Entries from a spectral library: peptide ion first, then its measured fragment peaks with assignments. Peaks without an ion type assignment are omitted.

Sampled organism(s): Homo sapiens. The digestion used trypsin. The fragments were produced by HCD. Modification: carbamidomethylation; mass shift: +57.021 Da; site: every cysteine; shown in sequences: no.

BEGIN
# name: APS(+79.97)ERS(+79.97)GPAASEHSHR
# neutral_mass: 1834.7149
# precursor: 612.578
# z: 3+
peak,MZ,rel. int.,assignment
1,110.0713,153,immonium H
2,141.1026,127,a2
3,169.0975,163,b2
4,175.1193,255,y1
5,238.1193,116,b3-H3PO4
6,259.6347,39,y4-H2O²⁺
7,268.6389,168,y4²⁺
8,312.1769,76,y2
9,333.1590,57,y5²⁺
10,376.6752,149,y6²⁺
11,399.2110,256,y3
12,412.1945,94,y7²⁺
13,422.6758,39,b8-H3PO4²⁺
14,458.1898,128,b9-H3PO4²⁺
15,471.6635,41,b8²⁺
16,493.7097,43,b10-H3PO4²⁺
17,496.2403,56,y9²⁺
18,500.8874,55,y13³⁺
19,536.2689,290,y4
20,579.9205,999,prec-H3PO4³⁺
21,665.3108,115,y5
22,701.8334,76,y13-H3PO4²⁺
23,747.2825,77,b7-H3PO4
24,752.3442,271,y6
25,785.3348,289,y14-H3PO4²⁺
26,823.3820,200,y7
27,833.8542,70,y15-H3PO4²⁺
28,834.3563,85,y15-H3PO4²⁺ isotope
29,894.4134,75,y8
END
Assignment confidence: firm